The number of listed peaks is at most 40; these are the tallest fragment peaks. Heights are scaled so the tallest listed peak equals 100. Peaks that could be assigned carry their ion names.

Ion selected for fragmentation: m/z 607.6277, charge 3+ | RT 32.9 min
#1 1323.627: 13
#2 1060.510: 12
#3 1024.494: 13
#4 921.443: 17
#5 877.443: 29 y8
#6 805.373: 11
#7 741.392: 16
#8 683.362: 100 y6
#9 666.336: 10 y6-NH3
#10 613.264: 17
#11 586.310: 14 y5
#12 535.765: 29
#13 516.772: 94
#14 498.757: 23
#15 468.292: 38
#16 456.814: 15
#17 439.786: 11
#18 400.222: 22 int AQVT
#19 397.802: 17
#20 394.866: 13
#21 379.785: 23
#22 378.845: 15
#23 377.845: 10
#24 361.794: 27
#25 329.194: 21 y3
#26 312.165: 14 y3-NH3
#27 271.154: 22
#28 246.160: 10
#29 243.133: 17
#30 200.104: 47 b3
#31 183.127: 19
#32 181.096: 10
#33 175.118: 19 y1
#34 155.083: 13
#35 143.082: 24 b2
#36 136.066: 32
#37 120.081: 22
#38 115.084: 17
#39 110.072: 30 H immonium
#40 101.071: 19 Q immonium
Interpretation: AAGAQVTDTEGHPWAPGR - probable, 90%
Modifications: none
Elemental formula: C78H117N25O26
Theoretical neutral mass: 1819.8602 Da
Error: +0.6 ppm
Cleavages seen: 7 of 17
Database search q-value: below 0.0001
From protein: Archaeal fructose-1,6-bisphosphatase and related enzymes of inositol monophosphatase family (Cgl2095, Q8NNT8)
Protein positions: 220-237
Species: Corynebacterium glutamicum
Stretches of unproven order: A4-E10, G11-H12, W14-A15, P16-G17

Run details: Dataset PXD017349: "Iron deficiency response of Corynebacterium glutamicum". Organism(s): Corynebacterium glutamicum ATCC 13032. Digestion enzyme: trypsin. Mass spectrometer: TripleTOF 6600.